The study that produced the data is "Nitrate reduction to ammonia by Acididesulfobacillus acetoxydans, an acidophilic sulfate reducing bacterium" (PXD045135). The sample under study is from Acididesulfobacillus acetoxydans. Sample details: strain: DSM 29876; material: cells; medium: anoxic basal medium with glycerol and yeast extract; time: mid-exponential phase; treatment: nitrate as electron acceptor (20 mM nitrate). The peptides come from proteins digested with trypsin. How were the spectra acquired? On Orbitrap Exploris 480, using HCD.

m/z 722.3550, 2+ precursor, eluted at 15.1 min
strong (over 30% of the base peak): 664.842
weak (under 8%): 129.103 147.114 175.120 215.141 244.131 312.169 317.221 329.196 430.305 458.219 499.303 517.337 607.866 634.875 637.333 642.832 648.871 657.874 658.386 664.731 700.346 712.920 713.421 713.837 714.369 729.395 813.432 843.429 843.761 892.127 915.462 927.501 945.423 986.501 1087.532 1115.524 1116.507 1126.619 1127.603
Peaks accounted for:
  175.120 y1
  329.196 y3
  499.303 y5
  729.395 y7
  915.462 y9
  986.501 y10
  664.842 y12(2+)
  458.219 b3
  945.423 b8
  1115.524 b10
  312.169 y3-17
  1087.532 a10
Putative IDs:
- DWRAGETEAVPGR	0.99
Modified residues: none
Chemical formula: C61H94N20O21
Precursor error: +3.6 ppm
Protein match: nitrate reductase (quinone) (DEACI_1355, A0A8S0WF62)
Position in protein: 860-872
Measured neutral mass: 1442.695 Da
Stretches of unproven order: W2-R3, G5-E6, T7-E8, A9-V10, P11-G12
Likely also present: IDRENGKISLGLK (2+, m/z 721.92): y1 147.114, y3 317.221, y4 430.305, y5 517.337, b7 813.432